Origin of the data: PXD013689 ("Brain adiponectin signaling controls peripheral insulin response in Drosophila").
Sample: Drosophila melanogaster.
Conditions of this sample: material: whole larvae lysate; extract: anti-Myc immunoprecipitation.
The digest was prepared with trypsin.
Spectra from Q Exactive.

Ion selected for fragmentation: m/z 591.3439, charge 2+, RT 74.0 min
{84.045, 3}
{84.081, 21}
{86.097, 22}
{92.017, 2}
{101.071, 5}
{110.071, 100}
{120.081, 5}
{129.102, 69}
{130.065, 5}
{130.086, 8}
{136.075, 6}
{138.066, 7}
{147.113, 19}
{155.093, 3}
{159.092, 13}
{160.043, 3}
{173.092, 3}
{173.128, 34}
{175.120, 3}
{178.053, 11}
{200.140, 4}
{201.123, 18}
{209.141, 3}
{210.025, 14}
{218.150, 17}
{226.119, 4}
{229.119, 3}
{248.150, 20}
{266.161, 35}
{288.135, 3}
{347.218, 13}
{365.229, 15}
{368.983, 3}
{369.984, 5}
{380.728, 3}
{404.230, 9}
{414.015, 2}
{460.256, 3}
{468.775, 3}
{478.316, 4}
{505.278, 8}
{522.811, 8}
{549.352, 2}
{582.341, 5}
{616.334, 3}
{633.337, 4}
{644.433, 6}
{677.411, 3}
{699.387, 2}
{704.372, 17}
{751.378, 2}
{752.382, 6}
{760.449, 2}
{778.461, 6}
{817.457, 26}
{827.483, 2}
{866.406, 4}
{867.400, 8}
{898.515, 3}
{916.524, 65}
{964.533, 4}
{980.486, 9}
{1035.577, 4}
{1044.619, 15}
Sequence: HKVIAQTWAK
Estimated confidence: 99%
PTMs: none
Explained intensity: 78%
Bond coverage: 9 of 9
Species: Drosophila melanogaster
Neutral mass: 1180.673 Da
Order not shown by the fragments: none
Assignments:
- y1, 147.113
- y2, 218.150
- y3, 404.230
- y4, 505.278
- y5, 633.337
- y6, 704.372
- y7, 817.457
- y8, 916.524
- y9, 1044.619
- y9(2+), 522.811
- b2, 266.161
- b3, 365.229
- b4, 478.316
- b5, 549.352
- b6, 677.411
- b7, 778.461
- b8, 964.533
- b9, 1035.577
- y1-H2O, 129.102
- y1-NH3, 130.086
- y2-H2O, 200.140
- y2-NH3, 201.123
- y8-H2O, 898.515
- b2-H2O, 248.150
- b3-H2O, 347.218
- b7-H2O, 760.449
- b7-H2O(2+), 380.728
- p-H2O(2+), 582.341
- int. TW, 288.135
- imm(Q-NH3), 84.045
- imm(K-NH3), 84.081
- imm(L/I), 86.097
- imm(Q), 101.071
- imm(H), 110.071
- imm(W), 159.092